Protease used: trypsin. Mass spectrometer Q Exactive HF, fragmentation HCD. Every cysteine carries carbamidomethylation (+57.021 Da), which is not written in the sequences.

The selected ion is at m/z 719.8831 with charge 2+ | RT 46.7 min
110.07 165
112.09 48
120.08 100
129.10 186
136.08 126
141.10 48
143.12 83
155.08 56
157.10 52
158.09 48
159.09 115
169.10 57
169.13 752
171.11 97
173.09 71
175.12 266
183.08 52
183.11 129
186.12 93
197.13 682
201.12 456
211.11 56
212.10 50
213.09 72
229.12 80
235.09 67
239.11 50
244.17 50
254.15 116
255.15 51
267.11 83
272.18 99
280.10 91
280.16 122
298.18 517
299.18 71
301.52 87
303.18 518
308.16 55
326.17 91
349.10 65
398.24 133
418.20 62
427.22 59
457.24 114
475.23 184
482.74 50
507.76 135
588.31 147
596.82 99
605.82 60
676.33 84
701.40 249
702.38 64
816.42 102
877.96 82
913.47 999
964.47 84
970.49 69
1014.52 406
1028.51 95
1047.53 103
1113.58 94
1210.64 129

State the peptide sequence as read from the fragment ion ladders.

The 2+ precursor at m/z 719.8831 corresponds to a neutral mass of 1437.752 Da.

The y series is read from the C-terminus and starts from water plus a proton (19.018):
y1 175.12: +156.10 = R
y ion 303.18: +128.06 = a gap that may be Q, or A + G (this step gives no order)
y ion 418.20: +115.02 = possibly D
y ion 475.23: +57.03 = G
y ion 588.31: +113.08 = L/I
y ion 701.40: +113.09 = L/I
y ion 816.42: +115.02 = D
y ion 913.47: +97.05 = P
y ion 1014.52: +101.05 = T
y ion 1113.58: +99.06 = V
y ion 1210.64: +97.06 = P
The gap from the last y ion to the whole peptide (MH+) is 228.12, which corresponds to a gap that may be D + L/I, or E + V (this step gives no order)

The b ladder begins at 1.007 (a proton) and is read from the N-terminus:
b2 229.12: +228.11 = a gap that may be D + L/I, or E + V, or M + P (this step gives no order)
b3 326.17: +97.05 = P

Together the steps give <gap 228.11>PVTPDLLG<gap 115.02><gap 128.06>R, with each open stretch written as its mass. L stands for leucine or isoleucine, which have the same mass.

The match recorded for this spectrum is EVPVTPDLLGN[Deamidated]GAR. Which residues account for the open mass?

- EV: calculated 228.111, observed 228.11
- N[Deamidated]: calculated 115.027, observed 115.02
- GA: calculated 128.059, observed 128.06
Total: 1437.746 Da calculated, 1437.752 Da from the precursor.

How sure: 0.99
Interpreted peaks: {"imm(R-NH3)": 112.09, "internal LG-CO": 143.12, "y_1-NH3": 158.09, "internal VP-CO": 169.13, "internal LG": 171.11, "y_1": 175.12, "internal VP": 197.13, "a_2": 201.12, "b_2-H2O": 211.11, "internal PD": 213.09, "b_2": 229.12, "a_3": 298.18, "y_3": 303.18, "b_3-H2O": 308.16, "b_3": 326.17, "y_4": 418.20, "internal TPDL": 427.22, "y_9^2+": 457.24, "y_5": 475.23, "y_10^2+": 507.76, "y_6": 588.31, "y_12-H2O^2+": 596.82, "y_12^2+": 605.82, "y_7": 701.40, "y_8": 816.42, "y_9": 913.47, "y_10": 1014.52, "y_11": 1113.58, "y_12": 1210.64}